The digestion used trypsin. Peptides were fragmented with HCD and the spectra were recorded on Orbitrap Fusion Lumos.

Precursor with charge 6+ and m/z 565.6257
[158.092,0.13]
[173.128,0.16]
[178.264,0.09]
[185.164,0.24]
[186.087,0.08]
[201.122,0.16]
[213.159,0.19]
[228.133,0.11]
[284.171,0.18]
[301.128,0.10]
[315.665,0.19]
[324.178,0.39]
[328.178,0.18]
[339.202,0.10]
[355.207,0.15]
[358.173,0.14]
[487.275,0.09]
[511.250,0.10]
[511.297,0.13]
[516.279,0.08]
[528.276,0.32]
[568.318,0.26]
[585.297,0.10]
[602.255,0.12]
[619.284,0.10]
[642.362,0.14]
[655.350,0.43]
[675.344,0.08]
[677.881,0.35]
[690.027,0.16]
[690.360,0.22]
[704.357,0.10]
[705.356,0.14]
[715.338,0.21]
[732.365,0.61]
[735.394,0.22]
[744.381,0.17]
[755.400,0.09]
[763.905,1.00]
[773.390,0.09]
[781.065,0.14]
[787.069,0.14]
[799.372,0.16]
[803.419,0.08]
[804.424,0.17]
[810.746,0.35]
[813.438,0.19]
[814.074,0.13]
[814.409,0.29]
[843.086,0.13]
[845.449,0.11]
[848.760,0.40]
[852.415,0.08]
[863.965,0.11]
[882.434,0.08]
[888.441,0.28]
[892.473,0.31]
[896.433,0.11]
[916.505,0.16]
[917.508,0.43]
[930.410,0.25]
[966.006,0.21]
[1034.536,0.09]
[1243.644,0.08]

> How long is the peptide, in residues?
The peptide has 32 residues.

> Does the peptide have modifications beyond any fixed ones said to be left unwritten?
Nope.

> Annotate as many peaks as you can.
y15^2 at 763.905, b7 at 732.365, y7 at 655.350, y24^3 at 848.760, y13^2 at 677.881, y23^3 at 810.746, b5 at 528.276, y18^2 at 892.473, y6 at 568.318, y14^2 at 735.394, y20^3 13C at 690.360, b7-17 at 715.338, y19^2 at 966.006, y16^2 at 813.438, y7^2 at 328.178, y2 at 284.171, y21^3 at 744.381, internal TV-28 at 173.128, internal TV at 201.122, y20^3 at 690.027, y3 at 355.207, y22^3 at 787.069, y12^2 at 642.362, b7-17^2 at 358.173, internal NA-28 at 158.092, y5 at 511.297, b8 at 845.449, internal LN at 228.133, y17^2 at 863.965, b5-17 at 511.250, internal YH at 301.128, y20^2 at 1034.536, internal NA at 186.087, b6 at 675.344, b16^2 at 882.434

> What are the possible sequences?
IKGDNFGLNAQYHFGTVGDALRPYVSGGVAHK
Confidence: 99%

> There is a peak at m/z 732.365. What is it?
m/z 732.365 is labelled b7, which refers to the first 7 residues (IKGDNFG), charge 1+.

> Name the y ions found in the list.
y2, y3, y5, y6, y7, y12, y13, y14, y15, y16, y17, y18, y19, y20, y21, y22, y23 and y24.

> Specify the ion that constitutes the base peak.
The peak at m/z 763.905 is assigned to y15^2, which represents the last 15 residues (GDALRPYVSGGVAHK), charge 2+.

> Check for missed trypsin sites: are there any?
It contains 1, located after K2.